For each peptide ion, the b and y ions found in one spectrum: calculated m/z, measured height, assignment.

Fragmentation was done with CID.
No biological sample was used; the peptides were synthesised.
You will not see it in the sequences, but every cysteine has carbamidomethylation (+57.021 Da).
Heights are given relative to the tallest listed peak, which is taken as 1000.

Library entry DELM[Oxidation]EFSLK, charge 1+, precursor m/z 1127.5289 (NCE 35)
347.229 ... 140 [y3]
358.161 ... 80 [b3]
494.297 ... 670 [y4]
505.196 ... 160 [b4]
623.340 ... 500 [y5]
634.239 ... 260 [b5]
770.375 ... 230 [y6]
781.307 ... 260 [b6]
868.339 ... 300 [b7]
883.459 ... 660 [y7]
981.423 ... 340 [b8]
1012.502 ... 1000 [y8]

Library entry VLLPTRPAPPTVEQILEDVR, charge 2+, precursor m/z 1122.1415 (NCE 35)
389.214 ... 35 [y3]
521.824 ... 23 [b10²⁺]
524.344 ... 23 [b5]
621.882 ... 12 [b12²⁺]
631.341 ... 35 [y5]
649.851 ... 12 [y11²⁺]
680.445 ... 128 [b6]
686.403 ... 12 [b13²⁺]
698.378 ... 81 [y12²⁺]
744.425 ... 23 [y6]
750.433 ... 47 [b14²⁺]
777.498 ... 23 [b7]
782.422 ... 12 [y14²⁺]
806.975 ... 35 [b15²⁺]
848.535 ... 198 [b8]
860.473 ... 35 [y15²⁺]
863.517 ... 23 [b16²⁺]
872.484 ... 174 [y7]
910.997 ... 105 [y16²⁺]
928.038 ... 23 [b17²⁺]
945.588 ... 23 [b9]
959.523 ... 163 [y17²⁺]
985.552 ... 47 [b18²⁺]
1001.526 ... 47 [y8]
1016.065 ... 58 [y18²⁺]
1035.086 ... 35 [b19²⁺]
1042.641 ... 35 [b10]
1072.607 ... 35 [y19²⁺]
1100.595 ... 430 [y9]
1143.688 ... 23 [b11]
1242.757 ... 70 [b12]
1298.695 ... 35 [y11]
1371.799 ... 279 [b13]
1395.748 ... 267 [y12]
1466.785 ... 35 [y13]
1499.858 ... 58 [b14]
1563.838 ... 477 [y14]
1612.942 ... 58 [b15]
1726.026 ... 47 [b16]
1855.069 ... 105 [b17]
1970.096 ... 1000 [b18]

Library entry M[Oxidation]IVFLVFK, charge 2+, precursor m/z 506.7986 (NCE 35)
147.113 ... 20 [y1]
261.127 ... 320 [b2]
294.181 ... 120 [y2]
360.195 ... 270 [b3]
376.739 ... 20 [y6²⁺]
393.250 ... 140 [y3]
620.348 ... 40 [b5]
653.402 ... 460 [y5]
719.416 ... 70 [b6]
752.471 ... 1000 [y6]
865.555 ... 40 [y7]
866.484 ... 40 [b7]

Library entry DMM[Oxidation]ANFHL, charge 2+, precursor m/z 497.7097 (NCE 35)
247.075 ... 200 [b2]
269.161 ... 130 [y2]
374.676 ... 660 [y6²⁺]
394.110 ... 330 [b3]
416.229 ... 200 [y3]
432.162 ... 500 [b7²⁺]
440.196 ... 350 [y7²⁺]
465.147 ... 440 [b4]
530.272 ... 380 [y4]
579.190 ... 80 [b5]
601.309 ... 920 [y5]
726.259 ... 70 [b6]
748.345 ... 1000 [y6]
863.317 ... 110 [b7]

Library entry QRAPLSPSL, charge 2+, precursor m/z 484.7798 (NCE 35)
219.134 ... 70 [y2]
283.674 ... 20 [b5²⁺]
285.167 ... 60 [b2]
316.187 ... 960 [y3]
356.204 ... 70 [b3]
375.716 ... 170 [b7²⁺]
403.219 ... 210 [y4]
419.233 ... 330 [b8²⁺]
453.257 ... 40 [b4]
566.341 ... 230 [b5]
613.356 ... 60 [y6]
653.373 ... 1000 [b6]
684.393 ... 80 [y7]
750.426 ... 30 [b7]
837.458 ... 50 [b8]

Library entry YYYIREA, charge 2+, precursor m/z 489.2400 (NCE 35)
326.177 ... 20 [y5²⁺]
327.134 ... 480 [b2]
375.199 ... 90 [y3]
444.716 ... 100 [b6²⁺]
603.281 ... 20 [b4]
651.346 ... 1000 [y5]
759.382 ... 20 [b5]
814.409 ... 30 [y6]

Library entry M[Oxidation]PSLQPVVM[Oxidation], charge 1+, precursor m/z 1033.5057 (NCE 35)
445.212 ... 20 [b4]
461.243 ... 1000 [y4]
573.270 ... 580 [b5]
589.301 ... 140 [y5]
670.323 ... 20 [b6]
702.385 ... 90 [y6]
769.391 ... 250 [b7]
789.417 ... 110 [y7]
868.460 ... 950 [b8]
886.470 ... 30 [y8]

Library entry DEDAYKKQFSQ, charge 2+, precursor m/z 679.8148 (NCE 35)
234.108 ... 40 [y2]
245.077 ... 190 [b2]
360.104 ... 290 [b3]
381.177 ... 50 [y3]
383.216 ... 30 [y6²⁺]
425.701 ... 10 [b7²⁺]
431.141 ... 230 [b4]
464.748 ... 50 [y7²⁺]
489.730 ... 40 [b8²⁺]
500.267 ... 230 [y8²⁺]
509.235 ... 90 [y4]
557.780 ... 490 [y9²⁺]
563.264 ... 260 [b9²⁺]
594.204 ... 190 [b5]
606.780 ... 880 [b10²⁺]
622.301 ... 1000 [y10²⁺]
637.330 ... 290 [y5]
722.299 ... 20 [b6]
765.425 ... 320 [y6]
850.394 ... 100 [b7]
928.489 ... 230 [y7]
978.453 ... 120 [b8]
999.526 ... 200 [y8]
1114.553 ... 410 [y9]
1125.521 ... 120 [b9]
1212.553 ... 200 [b10]

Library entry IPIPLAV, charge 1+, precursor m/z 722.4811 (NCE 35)
211.144 ... 80 [b2]
302.207 ... 10 [y3]
324.228 ... 90 [b3]
399.260 ... 1000 [y4]
421.281 ... 40 [b4]
512.344 ... 120 [y5]
534.365 ... 110 [b5]
605.402 ... 410 [b6]
609.397 ... 70 [y6]

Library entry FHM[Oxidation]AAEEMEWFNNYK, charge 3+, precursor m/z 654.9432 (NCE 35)
285.135 ... 43 [b2]
310.176 ... 213 [y2]
343.169 ... 64 [y5²⁺]
352.147 ... 21 [b6²⁺]
416.668 ... 85 [b7²⁺]
424.219 ... 128 [y3]
432.170 ... 21 [b3]
436.208 ... 362 [y6²⁺]
482.189 ... 298 [b8²⁺]
500.730 ... 85 [y7²⁺]
503.207 ... 43 [b4]
538.262 ... 660 [y4]
546.710 ... 787 [b9²⁺]
566.250 ... 149 [y8²⁺]
574.244 ... 234 [b5]
630.771 ... 298 [y9²⁺]
639.750 ... 894 [b10²⁺]
685.330 ... 1000 [y5]
703.287 ... 106 [b6]
713.284 ... 553 [b11²⁺]
730.811 ... 64 [y11²⁺]
766.330 ... 21 [y12²⁺]
770.305 ... 192 [b12²⁺]
827.327 ... 128 [b13²⁺]
832.329 ... 170 [b7]
839.847 ... 64 [y13²⁺]
871.410 ... 575 [y6]
908.377 ... 170 [y14²⁺]
963.370 ... 106 [b8]
1000.452 ... 192 [y7]
1092.412 ... 234 [b9]

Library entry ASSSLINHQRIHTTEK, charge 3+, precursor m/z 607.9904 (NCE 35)
377.203 ... 20 [y3]
442.751 ... 20 [y7²⁺]
446.225 ... 30 [b5]
478.251 ... 30 [y4]
506.780 ... 70 [y8²⁺]
547.789 ... 40 [b10²⁺]
559.309 ... 50 [b6]
575.310 ... 80 [y9²⁺]
615.310 ... 20 [y5]
632.331 ... 320 [y10²⁺]
673.352 ... 50 [b7]
688.873 ... 460 [y11²⁺]
723.384 ... 10 [b13²⁺]
728.394 ... 20 [y6]
745.415 ... 320 [y12²⁺]
773.908 ... 20 [b14²⁺]
788.931 ... 520 [y13²⁺]
810.410 ... 40 [b8]
832.447 ... 1000 [y14²⁺]
838.429 ... 260 [b15²⁺]
875.963 ... 170 [y15²⁺]